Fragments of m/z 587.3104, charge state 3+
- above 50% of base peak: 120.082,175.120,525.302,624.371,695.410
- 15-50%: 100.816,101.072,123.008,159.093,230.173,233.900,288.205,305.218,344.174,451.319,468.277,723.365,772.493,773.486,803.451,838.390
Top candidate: [+304.2071]-YGVAVQDFAGSWR
ID confidence: 0.99
Not ruled out: none close
PTMs: a TMTpro tag on the N-terminus
Formula: C75[13C]7H119N19[15N]2O22
Theoretical neutral mass: 1758.9014 Da
Share of listed intensity explained: 72%
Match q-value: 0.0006
Protein's organism: Mus musculus
Order taken from the database: V5-Q6, F8-W12
Peak labels: imm. Q 101.072 | imm. F 120.082 | imm. W 159.093 | y1 175.120 | cleaved tag 305.218 | y2-NH3 344.174 | b1 468.277 | b2 525.302 | b3 624.371 | b4 695.410 | y6 723.365 | y7 838.390

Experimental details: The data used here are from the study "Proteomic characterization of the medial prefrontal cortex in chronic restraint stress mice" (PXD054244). Species of origin: Mus musculus. The sample: material: medial prefrontal cortex. The proteins underwent trypsin digestion. For these measurements the instrument was Orbitrap Fusion Lumos.